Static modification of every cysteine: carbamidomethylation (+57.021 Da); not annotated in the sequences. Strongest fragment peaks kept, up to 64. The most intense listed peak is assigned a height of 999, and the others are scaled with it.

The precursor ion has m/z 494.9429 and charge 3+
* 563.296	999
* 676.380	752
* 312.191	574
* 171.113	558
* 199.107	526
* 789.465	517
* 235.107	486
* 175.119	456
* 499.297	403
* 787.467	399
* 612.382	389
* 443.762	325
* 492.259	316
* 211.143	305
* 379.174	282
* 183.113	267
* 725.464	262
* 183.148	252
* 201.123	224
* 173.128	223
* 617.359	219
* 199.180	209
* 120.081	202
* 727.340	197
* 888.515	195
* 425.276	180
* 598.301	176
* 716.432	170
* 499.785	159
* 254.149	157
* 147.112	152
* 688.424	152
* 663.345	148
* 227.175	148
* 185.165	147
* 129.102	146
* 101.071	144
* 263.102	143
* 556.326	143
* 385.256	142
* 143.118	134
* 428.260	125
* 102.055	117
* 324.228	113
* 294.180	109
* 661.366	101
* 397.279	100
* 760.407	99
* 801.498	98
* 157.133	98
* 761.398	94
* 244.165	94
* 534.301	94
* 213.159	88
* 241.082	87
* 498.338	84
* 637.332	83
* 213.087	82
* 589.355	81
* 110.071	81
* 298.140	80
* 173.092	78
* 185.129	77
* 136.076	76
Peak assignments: y1+ +R at 175.119, y3+ +PL at 385.256, y4+ +L at 498.338, y8++ at 499.785, y9++ +L at 556.326, b2-H2O+ at 241.082, a1+ at 102.055, imm(Q) at 101.071
Top candidate: EEILDQEKLPLR
Conf.: highly likely
Mods: none
Formula: C65H111N17O22
Precursor error: -1.4 ppm
Intensity explained: 9%
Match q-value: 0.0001
Measured neutral mass: 1481.807 Da
Residues whose order the peaks leave open: E1-I3, D5-K8, P10-L11
Likely interfering peptide: TPLLALGM[Oxidation]R, charge 2, m/z 494.29; its peaks: b2+ at 199.107, b3+ at 312.191, y3+ at 379.174, b4+ at 425.276, y4+ at 492.259, y5+ at 563.296, y6+ at 676.380, y7+ at 789.465

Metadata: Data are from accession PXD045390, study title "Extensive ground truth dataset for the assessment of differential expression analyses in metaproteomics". Protease: trypsin. Tandem mass spectra were obtained on Orbitrap Exploris 480 by means of HCD fragmentation.